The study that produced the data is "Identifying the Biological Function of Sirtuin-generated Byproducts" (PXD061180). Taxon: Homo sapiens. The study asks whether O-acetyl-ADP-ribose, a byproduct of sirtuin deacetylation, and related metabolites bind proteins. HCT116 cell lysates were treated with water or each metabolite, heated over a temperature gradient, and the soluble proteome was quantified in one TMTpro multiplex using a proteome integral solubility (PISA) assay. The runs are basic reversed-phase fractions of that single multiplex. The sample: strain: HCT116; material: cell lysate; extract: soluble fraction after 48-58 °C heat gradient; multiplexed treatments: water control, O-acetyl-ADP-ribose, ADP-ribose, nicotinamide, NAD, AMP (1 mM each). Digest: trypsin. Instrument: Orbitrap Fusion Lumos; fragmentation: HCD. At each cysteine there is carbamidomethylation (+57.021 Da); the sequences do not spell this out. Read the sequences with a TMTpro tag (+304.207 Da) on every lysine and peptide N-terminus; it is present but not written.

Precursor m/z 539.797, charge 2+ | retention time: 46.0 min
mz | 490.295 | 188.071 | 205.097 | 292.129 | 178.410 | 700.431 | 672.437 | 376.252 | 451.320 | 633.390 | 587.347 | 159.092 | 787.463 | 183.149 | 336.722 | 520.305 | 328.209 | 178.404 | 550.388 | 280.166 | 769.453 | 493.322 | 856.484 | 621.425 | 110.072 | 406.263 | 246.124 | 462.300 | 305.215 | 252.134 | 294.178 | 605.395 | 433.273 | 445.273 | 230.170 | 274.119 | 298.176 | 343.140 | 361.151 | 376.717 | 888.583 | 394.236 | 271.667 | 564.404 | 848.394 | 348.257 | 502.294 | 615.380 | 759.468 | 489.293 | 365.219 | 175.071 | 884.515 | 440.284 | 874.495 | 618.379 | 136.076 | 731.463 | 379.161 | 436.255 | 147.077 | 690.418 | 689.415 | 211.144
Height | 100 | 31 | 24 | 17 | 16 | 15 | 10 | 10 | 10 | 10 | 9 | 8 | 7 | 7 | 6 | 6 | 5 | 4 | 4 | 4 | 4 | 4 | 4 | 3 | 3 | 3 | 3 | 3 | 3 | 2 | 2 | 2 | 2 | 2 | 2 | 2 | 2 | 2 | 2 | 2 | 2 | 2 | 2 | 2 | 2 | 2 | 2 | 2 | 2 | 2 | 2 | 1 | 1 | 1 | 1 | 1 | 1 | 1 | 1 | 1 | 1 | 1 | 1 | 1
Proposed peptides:
#1 ANPISSW (99%)
Formula: C43[13C]7H76N10[15N]2O14; Bonds covered: 6 of 6; Protein: UPF0538 protein C2orf76 (C2orf76, Q3KRA6); Residues: 120-126; Organism: Homo sapiens; Observed mass: 1077.579 Da
Identified fragments:
  205.097 y1
  292.129 y2
  379.161 y3
  376.252 b1
  490.295 b2
  587.347 b3
  700.431 b4
  787.463 b5
  874.495 b6
  274.119 y2-H2O
  361.151 y3-H2O
  769.453 b5-H2O
  856.484 b6-H2O
  348.257 a1
  462.300 a2
  672.437 a4
  759.468 a5
  147.077 internal-SS-CO
  175.071 internal-SS
  183.149 internal-PI-CO
  211.144 internal-PI
  280.166 internal-PIS-H2O
  298.176 internal-PIS
  159.092 Imm-W
  305.215 cleaved tag